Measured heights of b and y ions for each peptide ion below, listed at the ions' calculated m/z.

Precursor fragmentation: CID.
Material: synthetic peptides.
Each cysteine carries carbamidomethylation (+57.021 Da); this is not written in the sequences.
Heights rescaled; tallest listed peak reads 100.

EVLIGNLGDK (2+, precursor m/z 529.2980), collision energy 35
229.118 19 b2
262.140 2 y2
319.161 6 y3
342.202 13 b3
358.701 6 y7²⁺
415.243 16 y8²⁺
432.245 6 y4
455.286 15 b4
464.777 9 y9²⁺
512.308 27 b5
546.288 5 y5
603.310 100 y6
716.394 35 y7
796.456 1 b8
829.478 18 y8

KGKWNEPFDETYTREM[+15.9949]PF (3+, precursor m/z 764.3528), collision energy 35
263.139 13 y2
410.174 1 y3
480.218 2 y7²⁺
494.256 3 b8²⁺
551.769 7 b9²⁺
616.291 6 b10²⁺
652.777 1 y10²⁺
666.815 9 b11²⁺
695.318 4 y5
726.311 3 y11²⁺
743.383 23 b6
748.346 11 b12²⁺
796.366 12 y6
798.870 3 b13²⁺
876.921 8 b14²⁺
941.442 12 b15²⁺
959.429 10 y7
987.505 1 b8
989.420 1 y15²⁺
1014.960 100 b16²⁺
1060.477 5 y8
1081.978 3 y17²⁺
1102.532 2 b9
1189.519 4 y9

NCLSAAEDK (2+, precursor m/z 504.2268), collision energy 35
262.140 10 y2
275.081 51 b2
388.165 29 b3
391.182 7 y3
447.205 14 y8²⁺
462.219 14 y4
475.197 10 b4
533.257 18 y5
617.271 2 b6
620.289 74 y6
733.373 100 y7
746.314 4 b7
861.341 2 b8
893.403 1 y8

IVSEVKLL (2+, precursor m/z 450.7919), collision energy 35
213.160 32 b2
245.186 4 y2
300.192 2 b3
344.716 2 y6²⁺
373.281 3 y3
385.245 3 b7²⁺
429.234 4 b4
472.349 5 y4
528.303 3 b5
601.392 3 y5
656.398 3 b6
688.424 100 y6
769.482 8 b7
787.492 2 y7

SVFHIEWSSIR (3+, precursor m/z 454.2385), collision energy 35
187.108 8 b2
324.677 4 y5²⁺
357.184 3 b6²⁺
375.235 5 y3
462.267 6 y4
493.740 3 b8²⁺
514.270 1 y8²⁺
587.804 100 y9²⁺
648.346 4 y5
713.362 5 b6

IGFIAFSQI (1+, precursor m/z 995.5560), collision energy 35
318.181 2 b3
431.265 2 b4
494.261 9 y4
502.302 11 b5
565.298 12 y5
649.371 43 b6
678.382 7 y6
736.403 17 b7
825.451 5 y7
864.461 100 b8
882.472 6 y8

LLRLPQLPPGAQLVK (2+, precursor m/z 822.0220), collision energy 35
246.181 2 y2
359.265 4 y3
383.277 12 b3
417.782 1 b7²⁺
466.308 2 b8²⁺
487.324 3 y4
496.361 11 b4
514.834 2 b9²⁺
543.345 2 b10²⁺
558.361 4 y5
574.345 2 y11²⁺
578.864 8 b11²⁺
593.413 2 b5
615.382 5 y6
642.893 19 b12²⁺
699.435 29 b13²⁺
708.938 12 y13²⁺
712.435 11 y7
721.472 18 b6
748.969 55 b14²⁺
765.480 5 y14²⁺
809.488 91 y8
834.556 100 b7
922.572 8 y9
931.609 14 b8
1028.661 2 b9
1050.631 2 y10
1085.683 5 b10
1147.683 20 y11
1156.720 12 b11
1260.767 11 y12
1284.779 13 b12
1397.863 16 b13
1496.931 16 b14

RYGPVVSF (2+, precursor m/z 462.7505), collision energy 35
166.086 26 y1
253.118 71 y2
320.172 2 b2
336.695 3 b6²⁺
352.187 14 y3
380.211 28 b7²⁺
451.255 2 y4
548.308 1 y5
573.314 26 b5
605.329 2 y6
672.383 100 b6
759.415 40 b7

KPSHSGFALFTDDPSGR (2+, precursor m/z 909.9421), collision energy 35
319.172 1 y3
416.225 100 y4
450.246 5 b4
504.243 2 y9²⁺
531.252 26 y5
536.782 1 b10²⁺
537.278 4 b5
587.306 4 b11²⁺
594.299 5 b6
613.296 12 y11²⁺
641.807 2 y12²⁺
646.279 4 y6
685.323 2 y13²⁺
741.368 3 b7
747.327 9 y7
750.859 1 b14²⁺
753.852 11 y14²⁺
794.376 4 b15²⁺
797.368 25 y15²⁺
812.405 8 b8
822.886 3 b16²⁺
845.895 35 y16²⁺
894.395 17 y8
925.489 4 b9
1007.479 9 y9
1072.557 2 b10
1078.516 9 y10
1173.605 4 b11
1225.585 3 y11
1282.606 17 y12
1288.632 46 b12
1369.638 13 y13
1403.659 91 b13
1506.697 8 y14
1644.765 3 b16

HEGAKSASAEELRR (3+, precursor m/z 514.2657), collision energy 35
175.119 3 y1
222.656 4 y3²⁺
267.109 16 b2
287.177 4 y4²⁺
305.651 2 b6²⁺
395.167 2 b4
430.733 1 y7²⁺
444.304 2 y3
466.251 3 y8²⁺
484.725 2 b10²⁺
509.767 1 y9²⁺
523.262 1 b5
573.347 8 y4
609.333 8 y11²⁺
610.294 1 b6
637.844 100 y12²⁺
683.839 12 b13²⁺
702.389 85 y5
1097.486 1 b11

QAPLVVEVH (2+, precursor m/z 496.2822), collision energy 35
156.077 4 y1
200.103 12 b2
255.145 6 y2
384.188 50 y3
396.734 100 y7²⁺
410.240 4 b4
432.253 6 y8²⁺
483.256 77 y4
509.308 9 b5
582.325 22 y5
608.377 7 b6
695.409 5 y6
737.419 2 b7
792.461 58 y7
836.488 2 b8

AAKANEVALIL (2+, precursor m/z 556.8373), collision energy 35
245.186 8 y2
271.176 3 b3
358.270 2 y3
378.206 1 b8²⁺
429.307 3 y4
434.748 31 b9²⁺
456.257 5 b5
491.290 100 b10²⁺
528.376 2 y5
585.299 4 b6
684.367 7 b7
755.405 7 b8
868.489 44 b9
981.573 3 b10